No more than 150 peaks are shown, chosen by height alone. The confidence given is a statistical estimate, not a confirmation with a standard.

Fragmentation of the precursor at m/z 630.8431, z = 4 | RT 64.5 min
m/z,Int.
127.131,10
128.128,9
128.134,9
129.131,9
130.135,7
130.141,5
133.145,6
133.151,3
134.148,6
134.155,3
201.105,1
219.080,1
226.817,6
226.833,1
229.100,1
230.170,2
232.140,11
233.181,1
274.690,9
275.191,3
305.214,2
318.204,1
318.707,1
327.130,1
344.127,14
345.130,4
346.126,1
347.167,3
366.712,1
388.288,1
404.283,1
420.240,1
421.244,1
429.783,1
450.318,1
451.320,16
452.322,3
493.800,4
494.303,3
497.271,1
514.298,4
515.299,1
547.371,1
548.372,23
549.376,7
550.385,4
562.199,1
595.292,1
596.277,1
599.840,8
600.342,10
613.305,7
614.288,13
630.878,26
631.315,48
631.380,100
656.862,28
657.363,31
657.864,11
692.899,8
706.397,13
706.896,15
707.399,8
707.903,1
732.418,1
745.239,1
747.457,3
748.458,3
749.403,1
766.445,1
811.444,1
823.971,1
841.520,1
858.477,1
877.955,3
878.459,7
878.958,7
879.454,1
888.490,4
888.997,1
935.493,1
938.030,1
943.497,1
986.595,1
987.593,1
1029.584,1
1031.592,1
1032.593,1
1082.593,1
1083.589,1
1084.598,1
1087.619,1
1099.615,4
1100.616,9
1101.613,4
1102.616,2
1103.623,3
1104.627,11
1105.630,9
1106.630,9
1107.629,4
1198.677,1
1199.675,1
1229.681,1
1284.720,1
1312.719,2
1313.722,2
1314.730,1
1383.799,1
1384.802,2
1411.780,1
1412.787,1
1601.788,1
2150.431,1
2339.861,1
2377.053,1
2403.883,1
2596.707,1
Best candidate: [TMTpro]-SRPIVEPDNVPMDMSPK[TMTpro], probability 99%
Modified residues: a TMTpro tag on the N-terminus and a TMTpro tag on K17 | Elemental formula: C97[13C]14H184N24[15N]4O33S2 | Monoisotopic mass: 2519.3373 Da | Precursor mass error: +2.4 ppm | Intensity explained: 46% | Cleavages seen: 8 of 16 | Measured neutral mass: 2519.343 Da
Annotated peaks: tag reporter (127.131), tag reporter (128.128), tag reporter (128.134), tag reporter (129.131), tag reporter (130.135), tag reporter (130.141), tag reporter (133.145), tag reporter (133.151), tag reporter (134.148), tag reporter (134.155), y2^2 (274.690), y2^2+i (275.191), whole tag (305.214), y3^2 (318.204), internal PDN (327.130), internal PMD (344.127), internal PMD+i (345.130), y1 (451.320), y1+i (452.322), b6^2 (493.800), b6^2+i (494.303), y2 (548.372), y2+i (549.376), internal PMDMS (562.199), b8^2 (599.840), b8^2+i (600.342), b9^2 (656.862), b9^2+i (657.363), b9^2+2i (657.864), b10^2 (706.397), b10^2+i (706.896), b10^2+2i (707.399), b10^2+3i (707.903), y4 (766.445), b12-18^2 (811.444), b13^2 (877.955), b6 (986.595), b8 (1198.677), b8+i (1199.675), a9 (1284.720), b9 (1312.719), b9+i (1313.722), b9+2i (1314.730), a10 (1383.799), a10+i (1384.802), b10 (1411.780), b10+i (1412.787)

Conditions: The peptides come from proteins digested with trypsin. The instrument in this experiment was Orbitrap Fusion Lumos.